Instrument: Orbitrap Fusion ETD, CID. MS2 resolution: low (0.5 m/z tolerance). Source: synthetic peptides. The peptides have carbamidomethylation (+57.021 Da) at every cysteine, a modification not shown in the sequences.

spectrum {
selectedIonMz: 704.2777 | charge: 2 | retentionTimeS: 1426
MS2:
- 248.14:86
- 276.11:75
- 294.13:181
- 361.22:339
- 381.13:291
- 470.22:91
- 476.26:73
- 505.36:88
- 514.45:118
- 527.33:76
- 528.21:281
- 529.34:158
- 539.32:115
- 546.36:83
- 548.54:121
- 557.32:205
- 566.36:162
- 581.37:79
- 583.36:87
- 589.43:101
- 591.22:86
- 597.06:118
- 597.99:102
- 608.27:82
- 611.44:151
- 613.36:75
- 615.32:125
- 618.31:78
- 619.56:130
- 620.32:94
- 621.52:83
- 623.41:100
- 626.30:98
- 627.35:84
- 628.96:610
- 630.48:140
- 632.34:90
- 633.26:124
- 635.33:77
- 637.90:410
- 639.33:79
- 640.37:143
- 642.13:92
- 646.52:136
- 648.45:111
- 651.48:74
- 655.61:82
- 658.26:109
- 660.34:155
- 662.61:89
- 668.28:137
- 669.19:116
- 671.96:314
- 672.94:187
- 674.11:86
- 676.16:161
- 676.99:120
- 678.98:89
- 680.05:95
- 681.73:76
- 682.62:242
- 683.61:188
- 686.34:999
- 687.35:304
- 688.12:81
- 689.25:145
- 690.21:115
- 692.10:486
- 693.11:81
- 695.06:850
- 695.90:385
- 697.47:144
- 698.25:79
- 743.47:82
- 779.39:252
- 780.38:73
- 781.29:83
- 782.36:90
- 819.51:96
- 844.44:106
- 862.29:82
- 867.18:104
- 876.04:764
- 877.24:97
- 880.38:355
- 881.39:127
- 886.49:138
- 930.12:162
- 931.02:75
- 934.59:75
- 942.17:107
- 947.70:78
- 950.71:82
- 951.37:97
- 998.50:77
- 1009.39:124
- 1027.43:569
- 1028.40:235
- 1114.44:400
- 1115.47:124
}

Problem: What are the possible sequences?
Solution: DAAHPSEATFSCD 0.99

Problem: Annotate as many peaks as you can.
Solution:
y2-H2O: 276.11
y2: 294.13
y3: 381.13
y4: 528.21
y11++: 611.44
b12++ or y12-H2O++: 637.90
precursor-H2O++: 695.06
b8: 779.39
b8 iso1: 780.38
b9: 880.38
b9 iso1: 881.39
b10: 1027.43
b10 iso1: 1028.40
b11: 1114.44
b11 iso1: 1115.47

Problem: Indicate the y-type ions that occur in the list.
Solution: y2, y3, y4 and y11.

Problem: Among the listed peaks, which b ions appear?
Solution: b8, b9, b10 and b11.

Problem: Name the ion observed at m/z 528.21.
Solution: m/z 528.21 represents y4, namely the last 4 residues (FSCD), charge 1+.